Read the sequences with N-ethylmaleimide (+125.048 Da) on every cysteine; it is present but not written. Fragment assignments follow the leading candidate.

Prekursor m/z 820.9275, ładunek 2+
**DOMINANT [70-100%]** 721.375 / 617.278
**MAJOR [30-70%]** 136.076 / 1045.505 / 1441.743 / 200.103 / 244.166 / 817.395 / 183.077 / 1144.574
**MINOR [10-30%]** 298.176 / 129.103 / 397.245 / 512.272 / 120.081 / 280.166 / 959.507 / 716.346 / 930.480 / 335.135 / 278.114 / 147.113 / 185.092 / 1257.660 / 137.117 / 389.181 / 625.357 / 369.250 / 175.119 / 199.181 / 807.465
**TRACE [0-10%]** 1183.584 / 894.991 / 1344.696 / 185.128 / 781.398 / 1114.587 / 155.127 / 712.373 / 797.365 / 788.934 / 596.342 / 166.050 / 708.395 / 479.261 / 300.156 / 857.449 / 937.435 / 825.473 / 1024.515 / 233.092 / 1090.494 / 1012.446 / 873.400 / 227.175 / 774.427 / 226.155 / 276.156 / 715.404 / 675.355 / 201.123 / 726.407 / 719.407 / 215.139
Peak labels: 129.103 [y1-H2O], 147.113 [y1], 183.077 [b2-NH3], 185.092 [int PS], 200.103 [b2], 201.123 [int SL], 215.139 [int IT], 276.156 [y2], 280.166 [int PSL-H2O], 298.176 [int PSL], 397.245 [int PSLV], 479.261 [b5-H2O], 512.272 [int PSLVD], 596.342 [b6], 617.278 [y5], 625.357 [int PSLVDI], 712.373 [y13-H2O^2], 716.346 [y6], 721.375 [y13^2], 817.395 [y7], 930.480 [y8], 1045.505 [y9], 1144.574 [y10], 1257.660 [y11], 1344.696 [y12], 1441.743 [y13]
Interpretation: AQPSLVDITVPDEEK (prob. 0.99)
Chemical formula: C71H117N17O27
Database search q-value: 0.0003
Protein match: protein-serine/threonine phosphatase (PpD3, Q9VH81)
Residues: 244-258
Taxon: Drosophila melanogaster
Order not shown by the fragments: A1-Q2, P11-E13

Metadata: Organism of origin: Drosophila melanogaster. Proteins were digested with trypsin. The mass spectrometer used was Q Exactive Plus, with HCD as the fragmentation method.